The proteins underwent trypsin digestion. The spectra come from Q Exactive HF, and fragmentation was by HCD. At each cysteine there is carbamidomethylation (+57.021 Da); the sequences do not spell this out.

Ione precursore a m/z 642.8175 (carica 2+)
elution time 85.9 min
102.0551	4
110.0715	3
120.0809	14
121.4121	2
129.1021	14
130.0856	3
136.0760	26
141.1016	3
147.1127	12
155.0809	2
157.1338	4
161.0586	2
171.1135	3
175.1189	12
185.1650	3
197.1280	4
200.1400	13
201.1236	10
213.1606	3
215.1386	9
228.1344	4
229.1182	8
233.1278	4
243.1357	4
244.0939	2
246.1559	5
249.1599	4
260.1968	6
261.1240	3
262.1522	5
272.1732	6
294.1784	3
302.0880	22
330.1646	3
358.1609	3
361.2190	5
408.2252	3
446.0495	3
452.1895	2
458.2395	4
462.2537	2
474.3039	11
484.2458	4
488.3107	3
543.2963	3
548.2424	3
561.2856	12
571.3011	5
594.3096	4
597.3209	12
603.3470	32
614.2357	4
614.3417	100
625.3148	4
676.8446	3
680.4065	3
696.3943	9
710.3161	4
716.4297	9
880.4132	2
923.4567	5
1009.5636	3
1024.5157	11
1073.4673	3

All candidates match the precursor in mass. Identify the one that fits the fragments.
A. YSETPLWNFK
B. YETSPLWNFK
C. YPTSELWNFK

It's C: YPTSELWNFK. How many b and y ions match? 5 for A, 5 for B and 8 for C.

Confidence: 99%
Assigned peaks: {"102.0551": "immonium E", "120.0809": "immonium F", "129.1021": "y1-H2O+", "130.0856": "y1-NH3+", "136.0760": "immonium Y", "147.1127": "y1+", "233.1278": "a2+", "261.1240": "b2+", "294.1784": "y2+", "330.1646": "internal-SEL", "408.2252": "y3+", "561.2856": "y9++", "594.3096": "y4+", "923.4567": "y7+", "1024.5157": "y8+"}